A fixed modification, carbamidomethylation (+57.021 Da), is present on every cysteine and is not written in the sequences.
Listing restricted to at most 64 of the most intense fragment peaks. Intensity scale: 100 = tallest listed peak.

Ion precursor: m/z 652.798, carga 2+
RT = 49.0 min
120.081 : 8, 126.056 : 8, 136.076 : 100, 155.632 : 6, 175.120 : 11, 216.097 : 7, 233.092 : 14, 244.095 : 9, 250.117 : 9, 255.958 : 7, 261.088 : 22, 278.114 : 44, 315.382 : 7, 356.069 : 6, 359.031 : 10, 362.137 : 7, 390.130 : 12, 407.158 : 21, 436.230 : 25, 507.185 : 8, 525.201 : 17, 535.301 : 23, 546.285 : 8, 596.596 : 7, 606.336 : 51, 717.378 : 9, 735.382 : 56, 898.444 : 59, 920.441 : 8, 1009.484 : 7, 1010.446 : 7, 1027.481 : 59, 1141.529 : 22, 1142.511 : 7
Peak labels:
175.120  y1
436.230  y3
535.301  y4
606.336  y5
735.382  y6
898.444  y7
1027.481  y8
1141.529  y9
278.114  b2
407.158  b3
717.378  y6-H2O
1009.484  y8-H2O
261.088  b2-NH3
390.130  b3-NH3
250.117  a2
216.097  internal NE-CO
244.095  internal NE
120.081  immonium F
136.076  immonium Y
Proposed peptide: YNEYEAVFNR [firm]
Modified residues: none | Formula: C59H81N15O19 | Explained intensity: 81% | Protein: DNA, SC005 (AO090005000386, Q2USK9) | Precursor neutral mass: 1303.581 Da | Residues whose order the peaks leave open: F8-N9

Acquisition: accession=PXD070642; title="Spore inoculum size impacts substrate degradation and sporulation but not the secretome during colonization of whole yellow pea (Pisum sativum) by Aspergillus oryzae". Species listed for the study: Lathyrus oleraceus and Aspergillus oryzae RIB40. The sample: material: aqueous extract of colonized pea; time: 7 days; medium: whole yellow pea (solid-state fermentation). Digestion protease: trypsin. For these measurements the instrument was Orbitrap Exploris 480.